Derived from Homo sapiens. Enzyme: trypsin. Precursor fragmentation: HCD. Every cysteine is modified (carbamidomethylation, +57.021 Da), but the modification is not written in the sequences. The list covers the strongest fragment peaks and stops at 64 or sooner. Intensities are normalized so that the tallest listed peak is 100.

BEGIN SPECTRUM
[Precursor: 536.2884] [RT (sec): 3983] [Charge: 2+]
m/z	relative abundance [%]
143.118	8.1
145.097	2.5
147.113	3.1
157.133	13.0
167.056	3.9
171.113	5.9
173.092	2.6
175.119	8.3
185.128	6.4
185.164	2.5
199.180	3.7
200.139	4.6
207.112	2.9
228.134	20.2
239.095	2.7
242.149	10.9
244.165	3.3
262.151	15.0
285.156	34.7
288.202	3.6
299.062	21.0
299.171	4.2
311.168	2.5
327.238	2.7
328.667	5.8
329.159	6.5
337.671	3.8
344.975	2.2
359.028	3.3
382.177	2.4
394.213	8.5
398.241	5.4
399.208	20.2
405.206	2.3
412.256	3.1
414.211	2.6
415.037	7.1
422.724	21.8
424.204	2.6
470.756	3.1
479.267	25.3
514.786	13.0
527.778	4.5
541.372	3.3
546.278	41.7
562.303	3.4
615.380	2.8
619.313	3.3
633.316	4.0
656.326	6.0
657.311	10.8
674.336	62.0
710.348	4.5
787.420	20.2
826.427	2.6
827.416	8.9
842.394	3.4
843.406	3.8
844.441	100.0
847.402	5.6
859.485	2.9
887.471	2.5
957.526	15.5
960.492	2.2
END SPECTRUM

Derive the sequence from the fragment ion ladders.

Precursor at m/z 536.2884 and 2+, hence neutral mass 1070.562 Da.

Here is the y series, read from the C-terminus and starting from water plus a proton (19.018):
y1 175.119: +156.101 = R
y2 262.151: +87.032 = S
y3 399.208: +137.057 = H
y4 546.278: +147.070 = F
y5 674.336: +128.058 = Q
y6 787.420: +113.084 = L/I
y7 844.441: +57.021 = G
y8 957.526: +113.085 = L/I
Between the last y ion and the whole peptide (MH+): 114.04 = a mass that would fit N, or G + G

b series from the N-terminal end, starting value H+ (1.007):
b2 228.134: +227.127 = maybe A + R, or L/I + N, or Q + V; order not shown
b3 285.156: +57.022 = G
b4 398.241: +113.085 = L/I

Result: <gap 114.04>LGLQFHSR, incomplete where a mass is shown. L = Leu or Ile.

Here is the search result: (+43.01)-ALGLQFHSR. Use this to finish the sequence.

Gap 114.04 -> (+43.01)-A (114.043)
Total: 1070.562 Da calculated, 1070.562 Da from the precursor.

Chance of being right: 99%
Identified fragments: 844.441 y7+; 674.336 y5+; 546.278 y4+; 285.156 b3+; 479.267 y8++; 422.724 y7++; 228.134 b2+; 399.208 y3+; 787.420 y6+; 957.526 y8+; 262.151 y2+; 242.149 LQ internal; 657.311 y5-NH3+; 827.416 y7-NH3+; 394.213 y6++; 175.119 y1+; 143.118 LG-CO internal; 329.159 y5-NH3++; 656.326 y5-H2O+; 171.113 LG internal; 328.667 y5-H2O++; 398.241 b4+; 200.139 a2+; 527.778 precursor-NH3++; 299.171 GLQ internal; 337.671 y5++; 470.756 y8-NH3++; 412.256 LGLQ internal; 826.427 y7-H2O+; 414.211 y7-NH3++